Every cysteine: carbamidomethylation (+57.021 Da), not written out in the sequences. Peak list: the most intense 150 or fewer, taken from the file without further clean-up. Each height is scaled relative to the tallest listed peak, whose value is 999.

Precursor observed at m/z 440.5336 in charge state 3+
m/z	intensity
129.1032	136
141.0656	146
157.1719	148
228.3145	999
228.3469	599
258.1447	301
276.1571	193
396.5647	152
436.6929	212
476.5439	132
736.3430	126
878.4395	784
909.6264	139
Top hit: ANYVHNETDEK
Confidence: 60%
Neutral mass: 1318.579 Da
Assigned peaks:
mz,ion
129.1032,y1-H2O
258.1447,y2-H2O
276.1571,y2
436.6929,y7²⁺

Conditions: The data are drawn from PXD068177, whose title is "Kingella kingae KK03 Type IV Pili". The sample comes from Kingella kingae PYKK081. Recorded for this sample: strain: KK03; genotype: wild type; material: purified type IV pili; medium: chocolate agar. Proteins were cut into peptides with trypsin. These spectra were measured on Orbitrap Exploris 480.